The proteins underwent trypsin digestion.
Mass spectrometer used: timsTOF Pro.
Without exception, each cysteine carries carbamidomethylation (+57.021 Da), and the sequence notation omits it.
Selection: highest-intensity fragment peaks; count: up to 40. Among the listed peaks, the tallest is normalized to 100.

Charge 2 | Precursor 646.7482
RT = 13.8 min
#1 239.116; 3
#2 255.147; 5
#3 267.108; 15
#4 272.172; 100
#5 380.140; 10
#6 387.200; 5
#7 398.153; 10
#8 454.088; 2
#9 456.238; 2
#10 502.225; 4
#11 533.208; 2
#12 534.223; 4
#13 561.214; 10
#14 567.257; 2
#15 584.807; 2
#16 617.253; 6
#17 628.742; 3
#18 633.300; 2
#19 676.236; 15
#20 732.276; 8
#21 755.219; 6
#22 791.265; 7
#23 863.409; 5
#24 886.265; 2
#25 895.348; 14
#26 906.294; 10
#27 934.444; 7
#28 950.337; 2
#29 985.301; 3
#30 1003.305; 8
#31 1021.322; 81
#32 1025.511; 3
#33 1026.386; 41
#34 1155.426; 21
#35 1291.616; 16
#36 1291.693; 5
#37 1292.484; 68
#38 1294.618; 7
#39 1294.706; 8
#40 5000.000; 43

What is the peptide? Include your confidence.
1. HEMYDDDDPR | 99%

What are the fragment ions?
{"a2": 239.116, "y2-17": 255.147, "b2": 267.108, "y2": 272.172, "b3-18": 380.140, "y3": 387.200, "b3": 398.153, "y4": 502.225, "b4": 561.214, "y5": 617.253, "b5": 676.236, "y6": 732.276, "b6": 791.265, "y7": 895.348, "b7": 906.294, "b8-18": 1003.305, "b8": 1021.322, "y8": 1026.386, "y9": 1155.426, "prec": 1292.484}

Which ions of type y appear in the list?
y2, y3, y4, y5, y6, y7, y8 and y9.

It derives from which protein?
Uncharacterized protein (IZO911_LOCUS5511, A0A813QYA6, Adineta steineri), residues 388 to 397; number of other genes with the same peptide: 4.

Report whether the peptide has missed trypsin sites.
No missed cleavages.

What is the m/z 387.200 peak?
m/z 387.200 is assigned as y3, that is, the last 3 residues (DPR), charge 1+.